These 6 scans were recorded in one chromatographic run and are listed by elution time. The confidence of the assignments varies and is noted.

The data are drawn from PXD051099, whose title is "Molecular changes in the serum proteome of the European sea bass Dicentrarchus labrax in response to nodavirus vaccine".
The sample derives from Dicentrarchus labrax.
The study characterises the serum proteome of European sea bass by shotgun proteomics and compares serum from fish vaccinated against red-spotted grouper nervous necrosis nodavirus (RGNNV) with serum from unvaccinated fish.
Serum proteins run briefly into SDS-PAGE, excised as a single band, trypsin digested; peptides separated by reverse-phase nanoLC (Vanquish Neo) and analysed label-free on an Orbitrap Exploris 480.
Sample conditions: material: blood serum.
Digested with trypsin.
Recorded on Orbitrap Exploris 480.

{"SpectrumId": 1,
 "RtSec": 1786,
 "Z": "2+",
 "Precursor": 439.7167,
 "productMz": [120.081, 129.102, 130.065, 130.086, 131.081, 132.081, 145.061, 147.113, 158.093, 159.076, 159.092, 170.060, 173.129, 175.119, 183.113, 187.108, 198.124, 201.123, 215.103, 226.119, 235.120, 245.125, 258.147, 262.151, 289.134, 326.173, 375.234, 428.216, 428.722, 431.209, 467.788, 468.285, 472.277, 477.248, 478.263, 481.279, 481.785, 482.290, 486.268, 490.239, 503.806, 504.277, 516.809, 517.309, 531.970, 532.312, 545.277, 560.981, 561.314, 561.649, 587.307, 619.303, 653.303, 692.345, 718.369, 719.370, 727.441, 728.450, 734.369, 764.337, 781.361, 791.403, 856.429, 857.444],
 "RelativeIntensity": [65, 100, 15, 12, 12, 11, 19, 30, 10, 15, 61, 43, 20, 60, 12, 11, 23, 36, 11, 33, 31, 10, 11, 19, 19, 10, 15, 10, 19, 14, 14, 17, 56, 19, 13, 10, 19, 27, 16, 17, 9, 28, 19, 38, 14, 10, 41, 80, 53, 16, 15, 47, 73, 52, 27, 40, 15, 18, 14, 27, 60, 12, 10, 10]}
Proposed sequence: SGFN(+0.98)PVEK
How sure: fairly confident
Formula: C39H59N9O14; Measured neutral mass: 877.419 Da
Peak annotations: 120.08 immonium F, 129.10 y1-H2O, 130.09 y1-NH3, 145.06 b2, 147.11 y1, 258.15 y2-H2O, 431.21 precursor-NH3++, 472.28 y4, 587.31 y5, 734.37 y6, 791.40 y7

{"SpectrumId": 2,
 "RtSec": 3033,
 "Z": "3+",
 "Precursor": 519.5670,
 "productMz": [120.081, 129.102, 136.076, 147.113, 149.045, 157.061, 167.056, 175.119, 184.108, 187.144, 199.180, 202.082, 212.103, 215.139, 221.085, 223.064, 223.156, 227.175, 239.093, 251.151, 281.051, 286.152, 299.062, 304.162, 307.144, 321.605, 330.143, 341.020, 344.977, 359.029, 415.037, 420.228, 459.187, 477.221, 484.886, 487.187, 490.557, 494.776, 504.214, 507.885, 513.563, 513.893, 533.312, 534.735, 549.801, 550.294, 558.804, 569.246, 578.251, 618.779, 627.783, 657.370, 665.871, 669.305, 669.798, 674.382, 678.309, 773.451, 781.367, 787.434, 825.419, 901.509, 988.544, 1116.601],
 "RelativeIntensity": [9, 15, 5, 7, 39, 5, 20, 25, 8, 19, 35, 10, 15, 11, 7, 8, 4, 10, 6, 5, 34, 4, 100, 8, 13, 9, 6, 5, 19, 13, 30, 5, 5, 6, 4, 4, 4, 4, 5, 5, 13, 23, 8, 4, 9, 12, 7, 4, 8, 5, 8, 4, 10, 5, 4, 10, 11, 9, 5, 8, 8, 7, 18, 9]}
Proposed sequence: SNTVSDLQQLEER and a calcium ion in place of two protons (+37.947 Da), position not fixed by the fragments
How sure: fairly confident
Measured neutral mass: 1555.679 Da
Peak annotations: 175.12 y1, 202.08 b2, 286.15 y2-H2O, 304.16 y2, 490.56 y12+++, 513.56 precursor-H2O+++, 513.89 precursor-NH3+++, 534.74 y8++, 569.25 y9-H2O++, 578.25 y9++, 618.78 y10-H2O++, 627.78 y10++, 669.31 y11-H2O++, 669.80 y11-NH3++, 678.31 y11++

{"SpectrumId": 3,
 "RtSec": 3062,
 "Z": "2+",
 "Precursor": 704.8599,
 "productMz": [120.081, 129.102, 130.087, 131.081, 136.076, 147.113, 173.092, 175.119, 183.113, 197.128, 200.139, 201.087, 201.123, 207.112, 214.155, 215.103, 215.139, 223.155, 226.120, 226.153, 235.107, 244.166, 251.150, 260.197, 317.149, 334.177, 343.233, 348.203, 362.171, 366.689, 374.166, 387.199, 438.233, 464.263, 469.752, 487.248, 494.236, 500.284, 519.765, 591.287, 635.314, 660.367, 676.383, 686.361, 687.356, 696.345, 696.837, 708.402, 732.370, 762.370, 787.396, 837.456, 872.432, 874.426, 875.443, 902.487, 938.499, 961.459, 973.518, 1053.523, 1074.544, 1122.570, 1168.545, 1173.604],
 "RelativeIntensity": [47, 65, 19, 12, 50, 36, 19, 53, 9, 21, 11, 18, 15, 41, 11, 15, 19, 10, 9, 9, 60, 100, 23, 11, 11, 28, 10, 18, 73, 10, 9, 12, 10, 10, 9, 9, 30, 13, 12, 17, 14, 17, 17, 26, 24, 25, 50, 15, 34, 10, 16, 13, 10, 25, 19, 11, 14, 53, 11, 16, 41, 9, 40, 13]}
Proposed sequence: AYVLSSTGELPDR selected as M+1
How sure: confident
Formula: C61H98N16O22; Measured neutral mass: 1407.705 Da (M+1 peak)
Peak annotations: 136.08 immonium Y, 175.12 y1, 207.11 a2, 235.11 b2, 334.18 b3, 387.20 y3, 500.28 y4, 787.40 y7, 874.43 y8, 961.46 y9, 1074.54 y10, 1173.60 y11

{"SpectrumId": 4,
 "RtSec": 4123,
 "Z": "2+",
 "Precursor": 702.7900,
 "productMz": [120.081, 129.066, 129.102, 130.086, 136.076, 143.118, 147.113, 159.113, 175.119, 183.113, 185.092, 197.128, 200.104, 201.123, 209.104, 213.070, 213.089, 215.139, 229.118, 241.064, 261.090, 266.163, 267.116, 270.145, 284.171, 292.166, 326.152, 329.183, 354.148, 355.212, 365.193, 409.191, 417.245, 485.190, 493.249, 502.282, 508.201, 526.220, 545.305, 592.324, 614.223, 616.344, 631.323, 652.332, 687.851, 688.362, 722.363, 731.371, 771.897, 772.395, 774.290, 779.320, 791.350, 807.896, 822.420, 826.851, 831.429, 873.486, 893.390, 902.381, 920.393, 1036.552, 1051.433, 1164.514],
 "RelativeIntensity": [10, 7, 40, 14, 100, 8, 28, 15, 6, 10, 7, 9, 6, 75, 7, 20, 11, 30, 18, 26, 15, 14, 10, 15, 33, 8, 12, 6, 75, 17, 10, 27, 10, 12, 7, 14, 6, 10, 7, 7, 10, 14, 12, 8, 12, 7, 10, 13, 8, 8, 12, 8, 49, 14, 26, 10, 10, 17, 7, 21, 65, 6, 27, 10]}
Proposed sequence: C(+39.99)PLMEC(+57.02)EFAHK
How sure: leaning
Measured neutral mass: 1403.565 Da
Peak annotations: 120.08 immonium F, 129.10 y1-H2O, 130.09 y1-NH3, 147.11 y1, 209.10 internal AH, 213.07 a2, 241.06 b2, 261.09 internal ME, 266.16 y2-H2O, 284.17 y2, 326.15 a3, 354.15 b3, 355.21 y3, 485.19 b4, 502.28 y4, 526.22 y8++, 631.32 y5, 791.35 y6, 902.38 y7-H2O, 920.39 y7, 1051.43 y8, 1164.51 y9

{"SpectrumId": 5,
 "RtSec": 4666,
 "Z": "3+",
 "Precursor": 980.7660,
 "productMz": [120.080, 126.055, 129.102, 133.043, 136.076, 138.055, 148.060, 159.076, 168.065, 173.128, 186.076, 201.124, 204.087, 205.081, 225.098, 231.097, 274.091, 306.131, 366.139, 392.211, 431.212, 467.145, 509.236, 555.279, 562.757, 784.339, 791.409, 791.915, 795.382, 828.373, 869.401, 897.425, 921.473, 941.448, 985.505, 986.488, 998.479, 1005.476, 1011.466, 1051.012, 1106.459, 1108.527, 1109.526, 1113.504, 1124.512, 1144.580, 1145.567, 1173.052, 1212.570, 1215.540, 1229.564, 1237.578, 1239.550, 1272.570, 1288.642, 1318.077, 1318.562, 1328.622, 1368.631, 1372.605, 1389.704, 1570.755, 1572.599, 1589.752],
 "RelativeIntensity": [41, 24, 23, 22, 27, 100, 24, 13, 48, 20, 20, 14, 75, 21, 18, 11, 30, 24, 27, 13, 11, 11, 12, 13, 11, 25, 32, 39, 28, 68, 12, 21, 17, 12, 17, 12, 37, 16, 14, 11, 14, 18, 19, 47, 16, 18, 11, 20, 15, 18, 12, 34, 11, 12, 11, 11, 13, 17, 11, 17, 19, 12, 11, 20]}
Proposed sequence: unidentified
Measured neutral mass: 2939.276 Da

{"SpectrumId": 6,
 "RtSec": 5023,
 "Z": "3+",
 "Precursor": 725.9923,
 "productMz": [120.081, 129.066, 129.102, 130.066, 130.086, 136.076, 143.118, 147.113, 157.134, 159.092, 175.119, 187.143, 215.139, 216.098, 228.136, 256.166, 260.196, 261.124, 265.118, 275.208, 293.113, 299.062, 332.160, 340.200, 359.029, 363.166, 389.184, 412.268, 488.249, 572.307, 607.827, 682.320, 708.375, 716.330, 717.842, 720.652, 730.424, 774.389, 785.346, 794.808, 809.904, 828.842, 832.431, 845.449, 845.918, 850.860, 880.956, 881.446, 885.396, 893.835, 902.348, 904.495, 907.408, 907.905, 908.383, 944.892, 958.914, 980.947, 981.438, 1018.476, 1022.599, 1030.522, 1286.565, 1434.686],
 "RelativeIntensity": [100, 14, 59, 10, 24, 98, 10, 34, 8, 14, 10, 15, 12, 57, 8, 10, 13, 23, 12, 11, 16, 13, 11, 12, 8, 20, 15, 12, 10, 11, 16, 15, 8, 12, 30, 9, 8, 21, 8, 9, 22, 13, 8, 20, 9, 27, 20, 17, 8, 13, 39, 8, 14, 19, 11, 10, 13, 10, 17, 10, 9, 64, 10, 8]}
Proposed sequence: TNFIMGYTSTEQYDNILK with a potassium ion in place of a proton (+37.956 Da) (unlocalised)
How sure: tentative
Measured neutral mass: 2174.955 Da
Peak annotations: 120.08 immonium F, 129.10 y1-H2O, 130.09 y1-NH3, 136.08 immonium Y, 147.11 y1, 187.14 y3++, 216.10 b2, 260.20 y2, 363.17 b3, 785.35 y13++, 850.86 y14++, 907.41 y15++, 907.91 y15++ M+1, 980.95 y16++